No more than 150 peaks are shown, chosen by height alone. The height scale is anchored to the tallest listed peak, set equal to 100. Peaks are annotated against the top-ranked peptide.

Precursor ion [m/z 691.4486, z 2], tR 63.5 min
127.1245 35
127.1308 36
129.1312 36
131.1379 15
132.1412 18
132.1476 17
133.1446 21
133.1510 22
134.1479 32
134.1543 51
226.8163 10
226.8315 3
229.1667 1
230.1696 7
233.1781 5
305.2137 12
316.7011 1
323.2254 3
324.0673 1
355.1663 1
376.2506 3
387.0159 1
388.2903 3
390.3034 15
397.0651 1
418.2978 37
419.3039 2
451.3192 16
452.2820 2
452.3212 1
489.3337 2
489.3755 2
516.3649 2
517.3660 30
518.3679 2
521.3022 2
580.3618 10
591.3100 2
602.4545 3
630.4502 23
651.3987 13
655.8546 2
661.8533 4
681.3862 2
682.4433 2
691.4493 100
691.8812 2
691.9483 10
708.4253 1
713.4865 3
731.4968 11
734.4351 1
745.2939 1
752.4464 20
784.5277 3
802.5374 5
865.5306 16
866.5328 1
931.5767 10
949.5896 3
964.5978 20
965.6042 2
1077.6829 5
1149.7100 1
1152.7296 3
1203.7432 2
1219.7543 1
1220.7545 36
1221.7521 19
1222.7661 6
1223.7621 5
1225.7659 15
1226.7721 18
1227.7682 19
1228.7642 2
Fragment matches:
y1 +K[TMTpro]: 451.3192
y2 +E: 580.3618
y3 +A: 651.3987
y4 +T: 752.4464
y5 +I: 865.5306
y6 +V: 964.5978
b1 +[TMTpro]-I: 418.2978
b2 +V: 517.3660
b3 +I: 630.4502
b4 +T: 731.4968
b5 +A: 802.5374
b6 +E: 931.5767
y4-H2O: 734.4351
b4-H2O: 713.4865
b5-H2O: 784.5277
a1: 390.3034
a2: 489.3755
a3: 602.4545
precursor-H2O²⁺: 682.4433
precursor²⁺: 691.4493
intact tag: 305.2137
reporter ion: 127.1245
reporter ion: 127.1308
reporter ion: 129.1312
reporter ion: 131.1379
reporter ion: 132.1412
reporter ion: 132.1476
reporter ion: 133.1446
reporter ion: 133.1510
reporter ion: 134.1479
reporter ion: 134.1543
b1 isotope: 419.3039
y1 isotope: 452.3212
b2 isotope: 518.3679
precursor²⁺ isotope: 691.9483
y5 isotope: 866.5328
y6 isotope: 965.6042
Ranked matches:
1) [TMTpro]-IVITAEK[TMTpro], 99%
PTMs: a TMTpro tag on the N-terminus and a TMTpro tag on K7
Error: -0.8 ppm
Matched intensity: 77%
Backbone bonds with an ion: 6 of 6
Species: Bdellovibrio bacteriovorus
Observed mass: 1380.883 Da

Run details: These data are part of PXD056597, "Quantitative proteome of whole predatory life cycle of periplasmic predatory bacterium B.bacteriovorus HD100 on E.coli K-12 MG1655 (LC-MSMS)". Material from Bdellovibrio bacteriovorus HD100 was analysed. Sample details: strain: HD100 and K-12 MG1655; material: cell pellet; genotype: wild type; medium: Ca/HEPES buffer. Digest: trypsin. These spectra were measured on Orbitrap Fusion Lumos.